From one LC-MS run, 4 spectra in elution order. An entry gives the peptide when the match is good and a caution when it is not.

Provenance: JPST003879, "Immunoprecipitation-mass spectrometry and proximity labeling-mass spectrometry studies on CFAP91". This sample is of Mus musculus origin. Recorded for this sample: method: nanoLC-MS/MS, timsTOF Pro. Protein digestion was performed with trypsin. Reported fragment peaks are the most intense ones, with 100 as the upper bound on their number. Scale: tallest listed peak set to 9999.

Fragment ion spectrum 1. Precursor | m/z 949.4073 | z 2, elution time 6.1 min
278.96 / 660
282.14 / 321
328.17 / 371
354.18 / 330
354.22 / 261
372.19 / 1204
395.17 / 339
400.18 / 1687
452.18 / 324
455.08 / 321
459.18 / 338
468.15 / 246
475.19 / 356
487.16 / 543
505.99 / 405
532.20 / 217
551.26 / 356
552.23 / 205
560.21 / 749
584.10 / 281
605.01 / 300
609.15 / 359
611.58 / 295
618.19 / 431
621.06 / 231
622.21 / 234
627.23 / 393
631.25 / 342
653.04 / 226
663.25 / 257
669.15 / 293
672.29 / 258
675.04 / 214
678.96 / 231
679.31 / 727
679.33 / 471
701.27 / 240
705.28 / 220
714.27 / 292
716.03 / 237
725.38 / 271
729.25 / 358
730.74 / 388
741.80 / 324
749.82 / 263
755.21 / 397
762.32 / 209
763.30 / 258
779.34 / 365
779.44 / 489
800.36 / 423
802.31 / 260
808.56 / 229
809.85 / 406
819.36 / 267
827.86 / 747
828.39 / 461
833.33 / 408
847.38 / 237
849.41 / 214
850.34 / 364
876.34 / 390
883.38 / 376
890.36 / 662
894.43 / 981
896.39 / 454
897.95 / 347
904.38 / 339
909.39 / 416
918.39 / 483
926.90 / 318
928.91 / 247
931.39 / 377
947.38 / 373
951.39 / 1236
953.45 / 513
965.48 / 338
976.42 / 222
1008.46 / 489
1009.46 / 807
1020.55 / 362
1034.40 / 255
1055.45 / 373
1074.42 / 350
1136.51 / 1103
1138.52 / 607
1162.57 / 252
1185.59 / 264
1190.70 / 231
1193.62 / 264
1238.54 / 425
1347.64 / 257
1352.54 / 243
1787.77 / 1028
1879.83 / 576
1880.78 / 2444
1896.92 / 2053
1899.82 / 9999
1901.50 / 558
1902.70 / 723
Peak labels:
- y4, 551.26
- y5, 679.33
- y7, 894.43
- y8, 1008.46
- y9, 1136.51
- y12++, 749.82
- y14++, 827.86
- b4, 400.18
- b5, 560.21
- b7, 762.32
- b8, 890.36
- y14-NH3++, 819.36
- y15-H2O++, 883.38
- b10-NH3, 1074.42
- a4, 372.19
Proposed peptide: [+57.0215]-GEGVC[+57.0215]TTQNSQQC[+57.0215]MLK [0.70]
Precursor neutral mass: 1896.800 Da

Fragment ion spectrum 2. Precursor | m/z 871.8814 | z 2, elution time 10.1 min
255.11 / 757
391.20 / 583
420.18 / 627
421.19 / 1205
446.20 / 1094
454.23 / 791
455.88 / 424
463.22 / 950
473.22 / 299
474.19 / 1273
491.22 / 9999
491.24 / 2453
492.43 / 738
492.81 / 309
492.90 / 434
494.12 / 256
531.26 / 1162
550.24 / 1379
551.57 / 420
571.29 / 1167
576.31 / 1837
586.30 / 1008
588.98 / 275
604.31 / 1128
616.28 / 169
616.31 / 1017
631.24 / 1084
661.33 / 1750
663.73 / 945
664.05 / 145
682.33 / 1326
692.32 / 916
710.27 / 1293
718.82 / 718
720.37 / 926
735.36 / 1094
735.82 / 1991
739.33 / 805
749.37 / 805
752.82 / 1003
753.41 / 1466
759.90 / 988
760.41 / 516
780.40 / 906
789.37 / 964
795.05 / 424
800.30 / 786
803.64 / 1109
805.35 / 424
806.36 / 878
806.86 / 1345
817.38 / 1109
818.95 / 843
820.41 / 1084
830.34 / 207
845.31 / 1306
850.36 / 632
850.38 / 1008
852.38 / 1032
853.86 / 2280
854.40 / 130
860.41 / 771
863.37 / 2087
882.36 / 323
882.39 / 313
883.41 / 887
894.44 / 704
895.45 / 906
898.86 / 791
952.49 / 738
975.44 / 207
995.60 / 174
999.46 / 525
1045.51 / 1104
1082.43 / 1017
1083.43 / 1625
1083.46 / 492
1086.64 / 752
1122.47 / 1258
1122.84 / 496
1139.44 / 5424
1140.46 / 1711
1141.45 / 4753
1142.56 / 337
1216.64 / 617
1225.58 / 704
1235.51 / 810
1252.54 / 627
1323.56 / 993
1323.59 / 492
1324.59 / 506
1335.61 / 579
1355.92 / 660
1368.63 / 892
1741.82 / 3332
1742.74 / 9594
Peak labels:
- y4, 550.24
- y5, 710.27
- y9, 1082.43
- y10, 1139.44
- y11, 1252.54
- y13++, 735.82
- b5, 491.22
- b6, 604.31
- b7, 661.33
- y6-H2O, 805.35
- y11-NH3, 1235.51
- y15-NH3++, 806.36
- b3-H2O, 255.11
- b5-H2O, 473.22
- b6-H2O, 586.30
- a5, 463.22
- a6, 576.31
- p-NH3++, 863.37
- y15-NH3++ iso1, 806.86
Proposed peptide: [+57.0215]-GSAFAIGSDGLC[+57.0215]C[+57.0215]QSR [0.35]
Precursor neutral mass: 1741.748 Da

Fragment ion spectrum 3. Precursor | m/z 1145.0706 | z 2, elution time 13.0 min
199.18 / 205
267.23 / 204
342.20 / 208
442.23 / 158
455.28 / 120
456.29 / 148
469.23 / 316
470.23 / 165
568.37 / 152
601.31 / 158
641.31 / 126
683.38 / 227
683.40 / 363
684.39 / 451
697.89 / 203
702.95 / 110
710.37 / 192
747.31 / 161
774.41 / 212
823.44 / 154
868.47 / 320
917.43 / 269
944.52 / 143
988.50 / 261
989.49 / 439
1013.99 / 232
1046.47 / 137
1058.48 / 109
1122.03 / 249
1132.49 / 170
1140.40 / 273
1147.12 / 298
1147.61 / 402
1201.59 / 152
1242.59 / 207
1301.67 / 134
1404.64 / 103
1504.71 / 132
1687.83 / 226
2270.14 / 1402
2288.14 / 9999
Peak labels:
- y5, 601.31
- y9, 988.50
- y15, 1504.71
- y18++, 917.43
- b3, 342.20
- b4, 455.28
- b5, 568.37
- b6, 683.40
- b12, 1201.59
- b17, 1687.83
- y12-NH3, 1242.59
- a2, 199.18
- p, 2288.14
- y9 iso1, 989.49
Proposed peptide: IIDIIDTTGSGDVNTATEVEPK via the M+1 peak [0.75]; else IIDIIDTTGSGDVN[+0.9840]TATEVEPK [0.10]
Precursor neutral mass: 2288.127 Da (M+1 peak)

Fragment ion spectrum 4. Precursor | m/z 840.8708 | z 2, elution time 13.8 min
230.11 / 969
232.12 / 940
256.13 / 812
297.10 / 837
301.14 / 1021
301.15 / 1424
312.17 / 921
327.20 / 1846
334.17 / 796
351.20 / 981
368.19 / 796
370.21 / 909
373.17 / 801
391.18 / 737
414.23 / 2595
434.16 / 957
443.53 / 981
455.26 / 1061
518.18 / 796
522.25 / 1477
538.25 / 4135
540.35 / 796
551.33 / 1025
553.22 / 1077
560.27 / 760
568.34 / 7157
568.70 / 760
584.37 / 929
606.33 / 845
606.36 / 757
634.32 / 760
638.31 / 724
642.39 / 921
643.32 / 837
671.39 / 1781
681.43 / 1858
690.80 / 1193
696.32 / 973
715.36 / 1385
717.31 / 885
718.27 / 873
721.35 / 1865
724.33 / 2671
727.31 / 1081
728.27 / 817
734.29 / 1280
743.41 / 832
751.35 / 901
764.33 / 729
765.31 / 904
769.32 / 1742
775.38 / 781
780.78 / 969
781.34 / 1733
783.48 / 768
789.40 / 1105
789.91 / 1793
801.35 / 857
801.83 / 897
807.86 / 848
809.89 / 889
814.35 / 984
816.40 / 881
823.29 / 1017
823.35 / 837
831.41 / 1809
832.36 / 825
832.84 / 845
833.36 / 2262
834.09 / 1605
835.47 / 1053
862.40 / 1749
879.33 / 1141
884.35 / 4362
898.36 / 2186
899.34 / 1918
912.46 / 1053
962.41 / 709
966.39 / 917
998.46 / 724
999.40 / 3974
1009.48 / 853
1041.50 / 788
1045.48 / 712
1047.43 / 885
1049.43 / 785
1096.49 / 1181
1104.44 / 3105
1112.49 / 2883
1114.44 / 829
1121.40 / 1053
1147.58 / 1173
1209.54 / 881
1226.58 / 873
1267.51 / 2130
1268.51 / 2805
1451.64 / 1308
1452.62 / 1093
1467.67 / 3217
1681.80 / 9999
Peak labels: no ion series assigned
Proposed peptide: unknown
Precursor neutral mass: 1679.727 Da